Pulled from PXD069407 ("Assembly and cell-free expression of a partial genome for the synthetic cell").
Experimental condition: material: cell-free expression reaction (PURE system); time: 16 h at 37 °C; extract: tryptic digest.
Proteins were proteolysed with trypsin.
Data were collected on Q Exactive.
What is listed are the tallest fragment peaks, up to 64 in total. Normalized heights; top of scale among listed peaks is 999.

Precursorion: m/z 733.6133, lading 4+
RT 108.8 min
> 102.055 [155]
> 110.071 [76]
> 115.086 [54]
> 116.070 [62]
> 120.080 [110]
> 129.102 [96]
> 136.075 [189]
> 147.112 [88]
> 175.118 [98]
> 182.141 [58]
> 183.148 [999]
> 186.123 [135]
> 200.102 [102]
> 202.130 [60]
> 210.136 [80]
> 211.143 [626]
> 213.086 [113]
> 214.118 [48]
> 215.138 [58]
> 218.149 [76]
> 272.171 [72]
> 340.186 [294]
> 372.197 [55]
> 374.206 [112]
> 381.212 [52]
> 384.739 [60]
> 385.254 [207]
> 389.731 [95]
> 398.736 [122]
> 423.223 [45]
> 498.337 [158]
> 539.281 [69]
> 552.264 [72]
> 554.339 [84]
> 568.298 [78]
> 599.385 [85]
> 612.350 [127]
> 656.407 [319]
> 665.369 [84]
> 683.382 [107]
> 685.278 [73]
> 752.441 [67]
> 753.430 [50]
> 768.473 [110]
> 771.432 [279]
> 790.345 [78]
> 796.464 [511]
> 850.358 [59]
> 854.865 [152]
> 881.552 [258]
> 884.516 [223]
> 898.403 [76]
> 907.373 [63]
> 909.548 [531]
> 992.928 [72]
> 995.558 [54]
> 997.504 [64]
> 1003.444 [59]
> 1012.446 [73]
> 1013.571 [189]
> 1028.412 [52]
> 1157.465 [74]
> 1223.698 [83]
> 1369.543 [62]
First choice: AQC(+305.07)LAHDLPDPLEPLEIDGTLLPR (confidence 0.80)
Explained peaks:
102.055	E immonium
110.071	H immonium
175.118	y(1)
200.102	b(2)
272.171	y(2)
340.186	int PLE
385.254	y(3)
423.223	int LPDP
498.337	y(4)
552.264	int PDPLE
568.298	int PLEID
599.385	y(5)
612.350	y(11)²⁺
656.407	y(6)
685.278	b(10)²⁺
771.432	y(7)
790.345	b(12)²⁺
854.865	b(13)²⁺
884.516	y(8)
1157.465	b(8)
1223.698	y(11)
1369.543	b(10)